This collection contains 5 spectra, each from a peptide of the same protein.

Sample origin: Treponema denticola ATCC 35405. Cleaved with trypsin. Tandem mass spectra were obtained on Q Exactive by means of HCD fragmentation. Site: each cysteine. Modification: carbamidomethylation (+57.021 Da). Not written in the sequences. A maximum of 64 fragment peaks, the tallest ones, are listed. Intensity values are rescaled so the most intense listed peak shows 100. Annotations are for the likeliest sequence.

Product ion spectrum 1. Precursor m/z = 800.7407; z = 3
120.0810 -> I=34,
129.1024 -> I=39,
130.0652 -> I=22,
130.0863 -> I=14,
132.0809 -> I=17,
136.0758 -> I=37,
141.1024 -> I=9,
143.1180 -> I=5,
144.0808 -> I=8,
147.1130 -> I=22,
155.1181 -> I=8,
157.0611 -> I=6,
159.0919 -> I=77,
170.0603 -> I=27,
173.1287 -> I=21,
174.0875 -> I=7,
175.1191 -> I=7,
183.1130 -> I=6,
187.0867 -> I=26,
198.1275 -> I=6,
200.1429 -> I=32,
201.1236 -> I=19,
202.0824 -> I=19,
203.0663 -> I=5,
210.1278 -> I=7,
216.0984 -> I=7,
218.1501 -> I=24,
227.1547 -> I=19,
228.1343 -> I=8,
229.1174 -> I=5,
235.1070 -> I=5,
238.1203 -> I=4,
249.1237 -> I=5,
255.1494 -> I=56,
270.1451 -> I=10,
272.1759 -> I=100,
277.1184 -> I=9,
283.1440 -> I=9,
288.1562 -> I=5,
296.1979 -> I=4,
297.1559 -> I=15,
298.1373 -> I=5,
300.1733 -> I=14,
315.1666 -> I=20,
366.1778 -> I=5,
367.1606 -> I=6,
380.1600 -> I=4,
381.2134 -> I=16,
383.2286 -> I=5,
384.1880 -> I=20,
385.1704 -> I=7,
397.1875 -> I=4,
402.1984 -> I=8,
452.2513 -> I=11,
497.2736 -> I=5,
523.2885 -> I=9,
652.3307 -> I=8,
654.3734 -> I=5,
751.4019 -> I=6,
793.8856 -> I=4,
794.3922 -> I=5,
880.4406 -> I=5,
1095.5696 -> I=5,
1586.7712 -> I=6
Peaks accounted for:
y1+ +K 147.1130
y2+ +A 218.1501
y3+ +Y 381.2134
y4+ +A 452.2513
y5+ +A 523.2885
y6+ +E 652.3307
y7+ +V 751.4019
y8+ +E 880.4406
y10+ +SK 1095.5696
y14+ 1586.7712
y14++ 793.8856
b2+ +WI 300.1733
y1-H2O+ 129.1024
y1-NH3+ 130.0863
y2-NH3+ 201.1236
b3-NH3+ 397.1875
a2+ 272.1759
int(NS-CO) 174.0875
int(NS) 202.0824
int(NT) 216.0984
int(IN) 228.1343
int(EV) 229.1174
int(AY) 235.1070
int(FE-CO) 249.1237
int(SLS-H2O) 270.1451
int(FE) 277.1184
int(SLS) 288.1562
int(INS-H2O) 297.1559
int(INS) 315.1666
int(NSLS) 402.1984
imm. F 120.0810
imm. Y 136.0758
imm. W 159.0919
y14++ M+1 794.3922
Peptide call: WINSLSIFENTSKEVEAAYAK
Assignment confidence: very high

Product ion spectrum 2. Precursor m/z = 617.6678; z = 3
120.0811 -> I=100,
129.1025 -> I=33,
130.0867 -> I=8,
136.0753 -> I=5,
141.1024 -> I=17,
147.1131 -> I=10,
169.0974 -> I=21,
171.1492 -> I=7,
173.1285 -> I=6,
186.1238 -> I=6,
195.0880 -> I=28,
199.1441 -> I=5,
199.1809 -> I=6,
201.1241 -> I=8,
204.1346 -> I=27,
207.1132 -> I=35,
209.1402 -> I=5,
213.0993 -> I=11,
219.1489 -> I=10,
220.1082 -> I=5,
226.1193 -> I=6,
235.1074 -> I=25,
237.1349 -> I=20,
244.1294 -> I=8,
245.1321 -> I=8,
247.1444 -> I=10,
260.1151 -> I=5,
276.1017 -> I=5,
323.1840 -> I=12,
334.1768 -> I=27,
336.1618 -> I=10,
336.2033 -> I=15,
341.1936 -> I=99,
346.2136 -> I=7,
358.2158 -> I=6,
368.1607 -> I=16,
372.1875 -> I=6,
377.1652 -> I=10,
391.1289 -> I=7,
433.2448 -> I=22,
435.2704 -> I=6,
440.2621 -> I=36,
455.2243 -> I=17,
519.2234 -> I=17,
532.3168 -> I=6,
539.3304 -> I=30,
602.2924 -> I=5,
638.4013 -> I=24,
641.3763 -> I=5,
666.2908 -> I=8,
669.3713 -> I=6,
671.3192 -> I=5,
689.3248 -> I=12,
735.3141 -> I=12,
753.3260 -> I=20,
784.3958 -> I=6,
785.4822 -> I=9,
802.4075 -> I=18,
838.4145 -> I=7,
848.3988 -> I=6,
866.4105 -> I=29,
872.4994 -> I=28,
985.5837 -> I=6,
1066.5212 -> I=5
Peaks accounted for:
y1+ +K 147.1131
y2+ +G 204.1346
y3+ +H 341.1936
y4+ +V 440.2621
y5+ +V 539.3304
y6+ +V 638.4013
y8+ +SF 872.4994
y9+ +I 985.5837
b2+ +KD 244.1294
b4+ +AG 372.1875
b5+ +M[Oxidation] 519.2234
b5++ 260.1151
b6+ +F 666.2908
b7+ +S 753.3260
b7++ 377.1652
b8+ +L 866.4105
b10+ +IS 1066.5212
y1-H2O+ 129.1025
y1-NH3+ 130.0867
y2-H2O+ 186.1238
y3-H2O+ 323.1840
b2-H2O+ 226.1193
b5-CH4SO+ 455.2243
b6-CH4SO+ 602.2924
b7-CH4SO+ 689.3248
b7-H2O+ 735.3141
b7-H2O++ 368.1607
b8-CH4SO+ 802.4075
b8-H2O+ 848.3988
a8+ 838.4145
int(VV-CO) 171.1492
int(SL-CO) 173.1285
int(HG) 195.0880
int(VV) 199.1441
int(SL) 201.1241
int(FS-CO) 207.1132
int(VH-CO) 209.1402
int(FV-CO) 219.1489
int(FS) 235.1074
int(VH) 237.1349
int(FV) 247.1444
int(AGM[Oxidation]) 276.1017
int(SFV) 334.1768
int(VVH) 336.2033
int(FVV) 346.2136
int(DAGM[Oxidation]) 391.1289
int(SFVV) 433.2448
int(VVVH) 435.2704
imm. F 120.0811
Peptide call: KDAGM[Oxidation]FSLISFVVVHGK
Assignment confidence: very high

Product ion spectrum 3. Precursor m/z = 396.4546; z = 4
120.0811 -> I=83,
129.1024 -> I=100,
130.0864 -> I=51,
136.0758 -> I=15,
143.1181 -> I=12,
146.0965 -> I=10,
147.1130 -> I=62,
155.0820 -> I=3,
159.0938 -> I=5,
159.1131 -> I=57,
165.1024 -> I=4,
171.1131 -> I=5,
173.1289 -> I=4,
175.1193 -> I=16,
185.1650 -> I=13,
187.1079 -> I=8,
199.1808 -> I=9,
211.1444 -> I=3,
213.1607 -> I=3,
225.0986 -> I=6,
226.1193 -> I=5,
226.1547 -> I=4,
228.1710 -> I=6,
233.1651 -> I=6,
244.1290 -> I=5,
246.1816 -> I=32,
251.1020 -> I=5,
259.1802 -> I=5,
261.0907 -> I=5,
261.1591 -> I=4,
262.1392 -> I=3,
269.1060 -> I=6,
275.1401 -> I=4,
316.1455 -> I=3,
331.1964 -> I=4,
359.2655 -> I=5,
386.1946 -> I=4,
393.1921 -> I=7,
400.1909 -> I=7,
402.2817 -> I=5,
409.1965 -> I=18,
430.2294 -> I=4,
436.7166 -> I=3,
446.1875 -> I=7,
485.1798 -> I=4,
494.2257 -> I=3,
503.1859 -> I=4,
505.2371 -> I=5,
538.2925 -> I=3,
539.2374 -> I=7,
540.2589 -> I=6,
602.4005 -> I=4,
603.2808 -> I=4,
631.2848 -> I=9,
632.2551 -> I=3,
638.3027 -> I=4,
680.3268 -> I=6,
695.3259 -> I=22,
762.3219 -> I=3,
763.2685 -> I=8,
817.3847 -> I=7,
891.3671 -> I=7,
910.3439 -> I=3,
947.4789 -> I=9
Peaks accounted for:
y1+ +K 147.1130
y2+ +V 246.1816
y3+ +I 359.2655
b2+ +SV 187.1079
b4+ +KD 430.2294
b6+ +YS 680.3268
b7+ +H 817.3847
b7++ 409.1965
b9++ +ME 539.2374
y1-H2O+ 129.1024
y1-NH3+ 130.0864
y2-H2O+ 228.1710
b7-H2O++ 400.1909
a2+ 159.1131
int(IV-CO) 185.1650
int(IV) 213.1607
int(SH) 225.0986
int(FI-CO) 233.1651
int(KD) 244.1290
int(YS) 251.1020
int(ME) 261.0907
int(FI) 261.1591
int(HM) 269.1060
int(SHME) 485.1798
int(KDYS) 494.2257
int(DYSH) 503.1859
imm. F 120.0811
imm. Y 136.0758
Peptide call: SVKDYSHMEFIVK
Assignment confidence: very high

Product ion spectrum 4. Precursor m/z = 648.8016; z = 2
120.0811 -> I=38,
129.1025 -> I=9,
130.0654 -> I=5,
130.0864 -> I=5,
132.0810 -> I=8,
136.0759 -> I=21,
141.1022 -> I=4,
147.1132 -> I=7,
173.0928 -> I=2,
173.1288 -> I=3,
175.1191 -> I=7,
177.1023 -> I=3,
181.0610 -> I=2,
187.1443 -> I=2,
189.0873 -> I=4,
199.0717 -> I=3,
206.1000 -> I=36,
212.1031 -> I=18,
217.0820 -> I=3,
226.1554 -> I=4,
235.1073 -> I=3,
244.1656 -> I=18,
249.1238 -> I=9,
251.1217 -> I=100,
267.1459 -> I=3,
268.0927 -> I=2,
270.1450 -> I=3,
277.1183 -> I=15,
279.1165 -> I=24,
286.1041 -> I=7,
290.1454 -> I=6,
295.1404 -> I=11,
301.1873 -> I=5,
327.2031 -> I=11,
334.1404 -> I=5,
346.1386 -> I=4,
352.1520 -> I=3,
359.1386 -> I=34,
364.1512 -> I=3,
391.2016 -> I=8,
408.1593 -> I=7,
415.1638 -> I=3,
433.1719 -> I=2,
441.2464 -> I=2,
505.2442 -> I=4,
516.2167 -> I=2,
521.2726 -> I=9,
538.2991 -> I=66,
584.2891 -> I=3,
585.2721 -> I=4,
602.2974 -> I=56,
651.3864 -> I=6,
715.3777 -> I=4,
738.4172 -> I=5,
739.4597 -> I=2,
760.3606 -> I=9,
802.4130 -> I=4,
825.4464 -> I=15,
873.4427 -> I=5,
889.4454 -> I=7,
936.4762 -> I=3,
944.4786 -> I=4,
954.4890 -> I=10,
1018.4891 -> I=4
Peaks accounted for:
y1+ +K 147.1132
y2+ +P 244.1656
y3+ +M[Oxidation] 391.2016
y4+ +N 505.2442
y5+ +P 602.2974
y6+ +I 715.3777
y7+ +S 802.4130
y8+ +S 889.4454
y9+ +E 1018.4891
b2+ +MF 279.1165
b3+ +E 408.1593
y1-H2O+ 129.1025
y1-NH3+ 130.0864
y2-H2O+ 226.1554
y3-CH4SO+ 327.2031
y4-CH4SO+ 441.2464
y5-CH4SO+ 538.2991
y5-NH3+ 585.2721
y6-CH4SO+ 651.3864
y7-CH4SO+ 738.4172
y8-CH4SO+ 825.4464
y9-CH4SO+ 954.4890
a2+ 251.1217
int(ES-CO) 189.0873
int(ES-H2O) 199.0717
int(PN) 212.1031
int(ES) 217.0820
int(FE-CO) 249.1238
int(FE) 277.1183
int(FES-H2O) 346.1386
int(PNM[Oxidation]) 359.1386
int(FES) 364.1512
imm. F 120.0811
Peptide call: MFESSIPNM[Oxidation]PK
Assignment confidence: very high

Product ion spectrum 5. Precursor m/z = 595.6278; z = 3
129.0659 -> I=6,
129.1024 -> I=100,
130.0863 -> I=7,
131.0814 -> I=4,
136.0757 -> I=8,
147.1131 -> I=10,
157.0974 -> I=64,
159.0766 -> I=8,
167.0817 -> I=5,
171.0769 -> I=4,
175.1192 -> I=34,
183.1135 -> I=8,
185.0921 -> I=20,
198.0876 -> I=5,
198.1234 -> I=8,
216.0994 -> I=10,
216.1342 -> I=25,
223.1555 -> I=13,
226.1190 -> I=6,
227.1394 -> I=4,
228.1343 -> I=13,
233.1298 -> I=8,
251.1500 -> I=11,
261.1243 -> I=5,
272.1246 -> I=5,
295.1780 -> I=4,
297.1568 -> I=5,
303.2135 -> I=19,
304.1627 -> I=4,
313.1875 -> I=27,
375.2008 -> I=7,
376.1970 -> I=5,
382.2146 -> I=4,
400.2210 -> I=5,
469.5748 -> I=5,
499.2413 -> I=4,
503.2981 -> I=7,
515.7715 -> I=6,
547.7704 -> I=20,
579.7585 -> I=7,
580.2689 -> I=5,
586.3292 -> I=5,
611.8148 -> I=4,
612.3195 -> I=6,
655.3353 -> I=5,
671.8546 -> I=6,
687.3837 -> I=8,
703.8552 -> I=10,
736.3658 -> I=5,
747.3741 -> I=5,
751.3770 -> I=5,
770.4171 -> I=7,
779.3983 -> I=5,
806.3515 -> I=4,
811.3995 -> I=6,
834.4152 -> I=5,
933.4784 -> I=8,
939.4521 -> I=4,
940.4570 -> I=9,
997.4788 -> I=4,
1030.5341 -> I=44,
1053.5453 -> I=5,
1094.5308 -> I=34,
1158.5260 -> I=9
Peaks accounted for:
y1+ +R 175.1192
y2+ +E 304.1627
y3+ +A 375.2008
y4+ +K 503.2981
y6+ +TM[Oxidation] 751.3770
y6++ 376.1970
y9+ +PYM[Oxidation] 1158.5260
y9++ 579.7585
b2+ +VG 157.0974
b3+ +A 228.1343
b6+ +SPS 499.2413
y5-CH4SO+ 586.3292
y6-CH4SO+ 687.3837
y7-CH4SO+ 834.4152
y8-CH4SO+ 997.4788
y9-CH4SO+ 1094.5308
y9-CH4SO++ 547.7704
b4-H2O+ 297.1568
a2+ 129.1024
int(GAS-H2O) 198.0876
int(GAS) 216.0994
int(SPS) 272.1246
int(PSK-H2O) 295.1780
int(PSK) 313.1875
int(SPSK) 400.2210
imm. Y 136.0757
Peptide call: VGASPSKPYM[Oxidation]TM[Oxidation]KAER
Assignment confidence: very high

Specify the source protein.
Outer membrane hemin-binding protein A (TDE_2056, Q73L10).

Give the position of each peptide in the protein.
MFESSIPNMPK (204-214), WINSLSIFENTSKEVEAAYAK (230-250), SVKDYSHMEFIVK (280-292), VGASPSKPYMTMKAER (315-330), KDAGMFSLISFVVVHGK (331-347).

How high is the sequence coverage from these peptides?
78 of its 403 residues (19%).